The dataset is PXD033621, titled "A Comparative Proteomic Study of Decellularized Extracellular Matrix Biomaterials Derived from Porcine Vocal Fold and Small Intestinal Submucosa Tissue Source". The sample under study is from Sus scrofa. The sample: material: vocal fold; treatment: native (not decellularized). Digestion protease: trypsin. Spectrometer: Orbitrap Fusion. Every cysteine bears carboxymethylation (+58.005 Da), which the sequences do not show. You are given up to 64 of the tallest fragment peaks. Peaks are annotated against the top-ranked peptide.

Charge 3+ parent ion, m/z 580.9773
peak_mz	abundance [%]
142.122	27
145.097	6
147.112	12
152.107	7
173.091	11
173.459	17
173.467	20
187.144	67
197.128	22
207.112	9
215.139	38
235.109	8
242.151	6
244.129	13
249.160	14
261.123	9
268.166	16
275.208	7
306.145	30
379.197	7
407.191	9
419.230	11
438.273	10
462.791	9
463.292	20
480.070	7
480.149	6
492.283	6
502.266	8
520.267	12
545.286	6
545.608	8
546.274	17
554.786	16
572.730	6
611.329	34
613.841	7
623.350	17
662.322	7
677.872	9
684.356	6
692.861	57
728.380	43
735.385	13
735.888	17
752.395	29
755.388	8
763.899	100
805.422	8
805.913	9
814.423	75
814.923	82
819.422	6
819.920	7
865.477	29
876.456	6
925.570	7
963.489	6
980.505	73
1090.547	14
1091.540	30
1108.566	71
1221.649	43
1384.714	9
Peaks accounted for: y13^2 (763.899), y14^2+i (814.923), y14^2 (814.423), y8 (980.505), y9 (1108.566), a2 (187.144), y11^2 (692.861), y10 (1221.649), y12^2 (728.380), b2 (215.139), y10^2 (611.329), y9-NH3 (1091.540), internal-AAY (306.145), y7 (865.477), y6 (752.395), b2-H2O (197.128), y9-NH3^2 (546.274), y5 (623.350), y9^2 (554.786), b3-H2O (268.166), y9-H2O (1090.547), internal-TAA (244.129), y1 (147.112), internal-TA (173.091), internal-AAYL (419.230), y3 (438.273), y14-NH3^2 (805.913), internal-TAAY (407.191), internal-AY-CO (207.112), y11 (1384.714), b5-H2O (502.266), internal-AY (235.109), y14-H2O^2 (805.422), y13-NH3^2 (755.388), y2 (275.208), internal-LQ (242.151), y8-NH3 (963.489), y4-NH3 (492.283), b8 (876.456), y11-NH3^2 (684.356), internal-TA-CO (145.097)
Likeliest peptide: ITAAYLQDIENAYKK (0.99)
Modified residues: none
Formula: C79H125N19O25
Calculated monoisotopic mass: 1739.9094 Da
Error: +0.4 ppm
Intensity explained: 81%
Backbone bonds with an ion: 13 of 14
Order taken from the database: N11-A12